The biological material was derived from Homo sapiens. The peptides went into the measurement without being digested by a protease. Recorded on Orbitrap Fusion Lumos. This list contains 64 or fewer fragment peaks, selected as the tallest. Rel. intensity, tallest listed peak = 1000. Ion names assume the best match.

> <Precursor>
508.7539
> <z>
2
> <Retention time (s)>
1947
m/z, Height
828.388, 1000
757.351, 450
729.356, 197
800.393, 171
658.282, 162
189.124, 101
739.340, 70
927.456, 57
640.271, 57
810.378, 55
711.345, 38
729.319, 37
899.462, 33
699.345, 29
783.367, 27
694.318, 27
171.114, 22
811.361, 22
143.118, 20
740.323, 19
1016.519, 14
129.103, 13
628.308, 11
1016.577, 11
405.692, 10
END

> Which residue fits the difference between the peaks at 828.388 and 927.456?
With a residue mass of 99.068, valine (V) matches the gap of 99.068.

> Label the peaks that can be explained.
189.124 → y2 +VA
658.282 → b5
757.351 → b6 +V
828.388 → b7 +A
927.456 → b8 +V
171.114 → y2-H2O
640.271 → b5-H2O
739.340 → b6-H2O
740.323 → b6-NH3
810.378 → b7-H2O
811.361 → b7-NH3
405.692 → b7-H2O++
729.356 → a6
800.393 → a7
899.462 → a8

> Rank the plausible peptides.
EERENVAVA (98%)

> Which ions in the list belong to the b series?
b5, b6, b7 and b8.